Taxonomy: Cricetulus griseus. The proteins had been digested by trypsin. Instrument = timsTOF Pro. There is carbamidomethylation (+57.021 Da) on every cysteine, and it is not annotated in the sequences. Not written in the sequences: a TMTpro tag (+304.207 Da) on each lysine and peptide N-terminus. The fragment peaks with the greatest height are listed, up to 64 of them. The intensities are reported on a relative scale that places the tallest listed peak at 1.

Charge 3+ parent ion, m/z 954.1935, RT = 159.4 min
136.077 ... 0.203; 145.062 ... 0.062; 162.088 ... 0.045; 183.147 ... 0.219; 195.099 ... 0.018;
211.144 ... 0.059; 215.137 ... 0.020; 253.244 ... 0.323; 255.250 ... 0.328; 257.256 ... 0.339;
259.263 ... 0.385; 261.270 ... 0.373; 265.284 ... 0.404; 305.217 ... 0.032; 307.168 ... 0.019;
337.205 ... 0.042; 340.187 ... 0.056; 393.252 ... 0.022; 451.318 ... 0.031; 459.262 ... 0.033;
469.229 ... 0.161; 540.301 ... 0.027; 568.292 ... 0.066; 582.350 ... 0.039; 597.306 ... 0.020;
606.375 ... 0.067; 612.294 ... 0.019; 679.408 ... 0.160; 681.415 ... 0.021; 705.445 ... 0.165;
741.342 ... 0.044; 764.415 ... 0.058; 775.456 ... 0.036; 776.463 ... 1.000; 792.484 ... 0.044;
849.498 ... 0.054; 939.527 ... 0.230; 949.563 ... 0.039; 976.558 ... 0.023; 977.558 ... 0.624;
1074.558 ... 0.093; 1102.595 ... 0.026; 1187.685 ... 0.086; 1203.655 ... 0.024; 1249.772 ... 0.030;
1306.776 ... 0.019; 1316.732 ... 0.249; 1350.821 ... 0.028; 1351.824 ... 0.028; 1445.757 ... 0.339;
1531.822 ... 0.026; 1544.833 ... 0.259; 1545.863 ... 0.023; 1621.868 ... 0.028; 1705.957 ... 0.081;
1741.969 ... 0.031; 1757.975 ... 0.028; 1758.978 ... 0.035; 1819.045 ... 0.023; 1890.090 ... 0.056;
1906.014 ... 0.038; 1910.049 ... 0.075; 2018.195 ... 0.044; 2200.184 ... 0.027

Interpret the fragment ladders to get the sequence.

The precursor is at m/z 954.1935, its charge is 3+, and its neutral mass is 2859.559 Da.

y ladder (C-terminus first), start = water + proton (19.018):
y1 451.318: +432.300 = K(+304.21)
y2 582.350: +131.032 = M
y3 679.408: +97.058 = P
y4 776.463: +97.055 = P
y5 939.527: +163.064 = Y
y6 1102.595: +163.068 = Y
y7 1203.655: +101.060 = T
From the last y ion to the whole peptide (MH+): 1656.91 = a gap of unknown composition

b ladder, read from the N-terminal end, beginning with a proton (1.007):
b(n) 606.375: +605.368 = a gap of unknown composition
b(n) 705.445: +99.070 = V
b(n) 792.484: +87.039 = S
b(n) 849.498: +57.014 = G
b(n) 977.558: +128.060 = Q
b(n) 1187.685: +210.127 = maybe L/I + P; order not shown
b(n) 1316.732: +129.047 = E
b(n) 1445.757: +129.025 = E
b(n) 1544.833: +99.076 = V
b(n) 1758.978: +214.145 = maybe L/I + T; order not shown

The complement of y 1203.655 lies 113.09 from b 1544.833: L/I

These singly charged ions give only part of the sequence: <605.368>VSGQ<210.127>EEVLTYYPPMK. Any L could be I.

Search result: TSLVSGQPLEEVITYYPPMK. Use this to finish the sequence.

(tmtpro)-TSL weighs 605.371, for the gap of 605.368.
PL weighs 210.137, for the gap of 210.127.
Calculated mass 2859.559 Da; observed 2859.559 Da.

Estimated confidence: confident
Annotated peaks: 136.077 is immonium Y; 145.062 is internal SG; 183.147 is internal PL-28; 211.144 is internal PL; 215.137 is internal IT; 340.187 is internal PLE; 451.318 is y1; 469.229 is internal PLEE; 568.292 is internal PLEEV; 582.350 is y2; 606.375 is b3; 679.408 is y3; 705.445 is b4; 764.415 is y10-17^2+; 776.463 is y4; 792.484 is b5; 849.498 is b6; 939.527 is y5; 949.563 is a7; 977.558 is b7; 1102.595 is y6; 1187.685 is b9; 1203.655 is y7; 1316.732 is b10; 1445.757 is b11; 1544.833 is b12; 1741.969 is b14-17; 1758.978 is b14